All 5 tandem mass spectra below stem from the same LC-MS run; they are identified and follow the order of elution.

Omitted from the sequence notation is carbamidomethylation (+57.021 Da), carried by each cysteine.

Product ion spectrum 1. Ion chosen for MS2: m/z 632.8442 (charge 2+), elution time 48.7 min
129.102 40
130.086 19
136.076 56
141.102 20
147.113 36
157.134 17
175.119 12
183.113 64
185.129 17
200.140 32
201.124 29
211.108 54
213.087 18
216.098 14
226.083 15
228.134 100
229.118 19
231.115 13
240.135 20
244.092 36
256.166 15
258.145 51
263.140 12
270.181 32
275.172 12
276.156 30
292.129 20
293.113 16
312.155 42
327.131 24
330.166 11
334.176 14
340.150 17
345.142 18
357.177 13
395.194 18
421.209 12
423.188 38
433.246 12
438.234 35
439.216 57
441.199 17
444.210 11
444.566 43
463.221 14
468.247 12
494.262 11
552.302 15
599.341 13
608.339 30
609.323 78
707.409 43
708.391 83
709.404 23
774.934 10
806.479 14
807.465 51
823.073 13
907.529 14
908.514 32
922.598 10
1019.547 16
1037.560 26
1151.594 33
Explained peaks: 147.113 [y1 +K]; 276.156 [y2 +Q[+0.9840]]; 439.216 [y3 +Y]; 552.302 [y4 +L]; 609.323 [y5 +G]; 708.391 [y6 +V]; 807.465 [y7 +V]; 908.514 [y8 +T]; 1037.560 [y9 +E]; 1151.594 [y10 +N]; 228.134 [b2 +LN]; 357.177 [b3 +E]; 129.102 [y1-H2O]; 130.086 [y1-NH3]; 258.145 [y2-H2O]; 421.209 [y3-H2O]; 1019.547 [y9-H2O]; 211.108 [b2-NH3]; 340.150 [b3-NH3]; 441.199 [b4-NH3]; 200.140 [a2]; 183.113 [TV-H2O internal]; 201.124 [TV internal]; 216.098 [NE-CO internal]; 226.083 [NE-H2O internal]; 244.092 [NE internal]; 256.166 [VVG internal]; 270.181 [VGL internal]; 293.113 [YQ[+0.9840] internal]; 312.155 [ETV-H2O internal]; 327.131 [NET-H2O internal]; 330.166 [ETV internal]; 334.176 [GLY internal]; 345.142 [NET internal]; 433.246 [VGLY internal]; 444.210 [NETV internal]; 463.221 [GLYQ[+0.9840] internal]; 136.076 [Y immonium]
Match: LNETVVGLYQ[+0.9840]K 99%
Chemical formula: C57H93N13O19
Theoretical neutral mass: 1263.6711 Da

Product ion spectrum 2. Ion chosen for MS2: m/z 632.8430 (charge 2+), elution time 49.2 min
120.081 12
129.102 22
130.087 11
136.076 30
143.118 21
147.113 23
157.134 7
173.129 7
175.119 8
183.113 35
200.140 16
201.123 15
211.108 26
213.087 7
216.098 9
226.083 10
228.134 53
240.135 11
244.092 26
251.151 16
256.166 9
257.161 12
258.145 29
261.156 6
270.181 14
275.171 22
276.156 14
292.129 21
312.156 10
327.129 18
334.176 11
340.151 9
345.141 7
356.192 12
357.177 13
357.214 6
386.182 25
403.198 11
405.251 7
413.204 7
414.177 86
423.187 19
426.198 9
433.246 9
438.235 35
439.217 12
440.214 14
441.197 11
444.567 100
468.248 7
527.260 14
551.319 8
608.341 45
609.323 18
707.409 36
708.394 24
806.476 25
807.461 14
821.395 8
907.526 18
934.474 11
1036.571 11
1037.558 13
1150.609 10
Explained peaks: 147.113 [y1 +K]; 275.171 [y2 +Q]; 438.235 [y3 +Y]; 551.319 [y4 +L]; 608.341 [y5 +G]; 707.409 [y6 +V]; 806.476 [y7 +V]; 907.526 [y8 +T]; 1036.571 [y9 +E]; 1150.609 [y10 +N]; 228.134 [b2 +LN]; 357.177 [b3 +E]; 129.102 [y1-H2O]; 130.087 [y1-NH3]; 257.161 [y2-H2O]; 258.145 [y2-NH3]; 211.108 [b2-NH3]; 340.151 [b3-NH3]; 440.214 [b4-H2O]; 441.197 [b4-NH3]; 200.140 [a2]; 256.166 [VVG internal]; 270.181 [VGL internal]; 327.129 [NET-H2O internal]; 334.176 [GLY internal]; 345.141 [NET internal]; 357.214 [TVVG internal]; 433.246 [VGLY internal]; 136.076 [Y immonium]
Match: LNETVVGLYQK picked at isotope +1 90%
Chemical formula: C57H94N14O18
Theoretical neutral mass: 1262.6871 Da

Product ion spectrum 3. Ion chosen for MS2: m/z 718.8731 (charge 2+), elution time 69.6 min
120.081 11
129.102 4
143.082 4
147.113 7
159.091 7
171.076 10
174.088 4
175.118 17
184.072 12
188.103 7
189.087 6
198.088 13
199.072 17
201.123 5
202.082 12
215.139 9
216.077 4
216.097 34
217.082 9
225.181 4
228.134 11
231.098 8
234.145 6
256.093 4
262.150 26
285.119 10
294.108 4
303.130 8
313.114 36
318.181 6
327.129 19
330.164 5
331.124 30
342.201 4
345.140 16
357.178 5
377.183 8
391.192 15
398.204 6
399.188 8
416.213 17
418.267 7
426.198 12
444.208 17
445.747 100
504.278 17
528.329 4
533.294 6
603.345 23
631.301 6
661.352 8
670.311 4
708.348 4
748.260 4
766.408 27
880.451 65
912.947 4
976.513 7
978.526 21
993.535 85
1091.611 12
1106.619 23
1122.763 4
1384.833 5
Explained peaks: 175.118 [y1 +R]; 262.150 [y2 +S]; 391.192 [y3 +E]; 504.278 [y4 +L]; 603.345 [y5 +V]; 766.408 [y6 +Y]; 880.451 [y7 +N]; 993.535 [y8 +I]; 1106.619 [y9 +I]; 202.082 [b3 +GGS]; 331.124 [b4 +E]; 444.208 [b5 +I]; 976.513 [y8-NH3]; 184.072 [b3-H2O]; 313.114 [b4-H2O]; 426.198 [b5-H2O]; 174.088 [a3]; 303.130 [a4]; 416.213 [a5]; 189.087 [SE-CO internal]; 199.072 [SE-H2O internal]; 217.082 [SE internal]; 228.134 [IN internal]; 330.164 [SEI internal]; 342.201 [VLE internal]; 377.183 [NYV internal]
Match: GGSEIINYVLESR 99%
Chemical formula: C62H101N17O22
Theoretical neutral mass: 1435.7307 Da

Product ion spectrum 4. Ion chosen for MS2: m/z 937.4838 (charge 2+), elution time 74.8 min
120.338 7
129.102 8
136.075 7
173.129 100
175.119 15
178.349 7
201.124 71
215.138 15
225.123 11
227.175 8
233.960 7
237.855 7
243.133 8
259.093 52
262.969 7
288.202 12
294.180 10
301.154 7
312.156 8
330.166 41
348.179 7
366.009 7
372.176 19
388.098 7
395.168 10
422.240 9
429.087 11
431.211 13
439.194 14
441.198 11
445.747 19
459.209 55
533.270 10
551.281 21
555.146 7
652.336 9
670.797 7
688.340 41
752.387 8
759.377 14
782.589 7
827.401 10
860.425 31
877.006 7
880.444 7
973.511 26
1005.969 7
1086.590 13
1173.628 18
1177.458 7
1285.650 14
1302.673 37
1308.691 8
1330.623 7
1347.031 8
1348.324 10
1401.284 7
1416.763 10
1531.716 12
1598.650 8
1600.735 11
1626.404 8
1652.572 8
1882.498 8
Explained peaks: 294.180 [y2 +FK]; 422.240 [y3 +Q]; 551.281 [y4 +E]; 688.340 [y5 +H]; 759.377 [y6 +A]; 860.425 [y7 +T]; 973.511 [y8 +I]; 1086.590 [y9 +L]; 1173.628 [y10 +S]; 1302.673 [y11 +Q[+0.9840]]; 201.124 [b2 +SI]; 330.166 [b3 +E]; 459.209 [b4 +E]; 129.102 [y1-H2O]; 533.270 [y4-H2O]; 1285.650 [y11-NH3]; 312.156 [b3-H2O]; 441.198 [b4-H2O]; 173.129 [a2]; 431.211 [a4]; 215.138 [IT internal]; 225.123 [IE-H2O internal]; 227.175 [LI internal]; 243.133 [IE internal]; 259.093 [EE internal]; 372.176 [IEE internal]; 395.168 [HEQ internal]; 439.194 [TAHE internal]
Match: SIEEIQ[+0.9840]SLITAHEQFK 99%
Chemical formula: C83H132N20O29
Theoretical neutral mass: 1872.9469 Da

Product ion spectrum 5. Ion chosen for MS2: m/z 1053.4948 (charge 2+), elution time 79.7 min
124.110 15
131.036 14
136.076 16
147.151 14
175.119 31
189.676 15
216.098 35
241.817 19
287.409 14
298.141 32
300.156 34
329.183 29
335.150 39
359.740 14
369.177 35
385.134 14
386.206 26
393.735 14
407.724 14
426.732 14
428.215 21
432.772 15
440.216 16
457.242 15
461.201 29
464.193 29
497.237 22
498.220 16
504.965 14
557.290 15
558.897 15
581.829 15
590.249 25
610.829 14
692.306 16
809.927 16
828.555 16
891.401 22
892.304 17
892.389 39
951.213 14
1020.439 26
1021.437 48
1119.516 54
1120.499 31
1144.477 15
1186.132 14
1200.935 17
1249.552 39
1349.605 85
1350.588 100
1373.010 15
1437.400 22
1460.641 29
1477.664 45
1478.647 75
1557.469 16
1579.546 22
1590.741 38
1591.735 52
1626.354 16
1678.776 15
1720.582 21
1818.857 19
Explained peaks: 175.119 [y1 +R]; 335.150 [y2 +C]; 464.193 [y3 +E]; 692.306 [y5 +VQ[+0.9840]]; 892.389 [y7 +EA]; 1021.437 [y8 +E]; 1120.499 [y9 +V]; 1249.552 [y10 +E]; 1350.588 [y11 +T]; 1478.647 [y12 +Q]; 1591.735 [y13 +L]; 300.156 [b3 +ADL]; 1460.641 [y12-H2O]; 369.177 [b4-H2O]; 497.237 [b5-H2O]; 498.220 [b5-NH3]; 329.183 [LSQ internal]; 457.242 [SQLQ internal]
Match: ADLSQLQTEVEEAVQ[+0.9840]ECR 90% or ADLSQLQTEVEEAVQECR picked at isotope +1 10%
Chemical formula: C85H140N24O36S
Theoretical neutral mass: 2104.9583 Da

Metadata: The sample analysed here came from Homo sapiens. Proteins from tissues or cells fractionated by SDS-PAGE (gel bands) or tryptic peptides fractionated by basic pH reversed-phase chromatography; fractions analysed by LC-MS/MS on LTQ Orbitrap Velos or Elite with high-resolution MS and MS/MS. Experimental condition: clinical group: histologically normal; time: adult; material: heart; extract: basic reversed-phase peptide fractionation; method: basic reversed-phase fractionation, LTQ Orbitrap Elite; fraction: 24. Fragmentation technique: HCD.